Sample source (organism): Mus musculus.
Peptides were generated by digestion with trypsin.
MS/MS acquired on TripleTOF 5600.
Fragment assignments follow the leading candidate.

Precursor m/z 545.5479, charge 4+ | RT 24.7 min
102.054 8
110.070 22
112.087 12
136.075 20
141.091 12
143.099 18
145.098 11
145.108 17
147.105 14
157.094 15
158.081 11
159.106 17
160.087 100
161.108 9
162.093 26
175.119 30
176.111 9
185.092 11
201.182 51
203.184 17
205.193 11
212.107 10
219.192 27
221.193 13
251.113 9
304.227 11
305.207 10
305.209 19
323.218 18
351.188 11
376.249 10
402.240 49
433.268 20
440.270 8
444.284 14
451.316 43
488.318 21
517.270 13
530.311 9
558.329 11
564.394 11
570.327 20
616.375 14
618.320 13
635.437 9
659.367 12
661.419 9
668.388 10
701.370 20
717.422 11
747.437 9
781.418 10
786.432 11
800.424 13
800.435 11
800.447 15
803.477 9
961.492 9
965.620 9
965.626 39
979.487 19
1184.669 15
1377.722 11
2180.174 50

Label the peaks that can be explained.
451.316 y1 +K[iTRAQ8plex], 564.394 y2 +L, 635.437 y3 +A, 376.249 b1 +[iTRAQ8plex]-A, 433.268 b2 +G, 570.327 b3 +H, 701.370 b4 +M, 351.188 b4^2+, 800.435 b5 +V, 102.054 Imm-E, 110.070 Imm-H, 305.209 whole tag

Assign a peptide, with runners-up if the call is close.
[iTRAQ8plex]-AGHMVPSDQGEMALK[iTRAQ8plex], fairly confident

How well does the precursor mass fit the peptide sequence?
The deviation from the calculated m/z of 545.5419 is +10.9 ppm.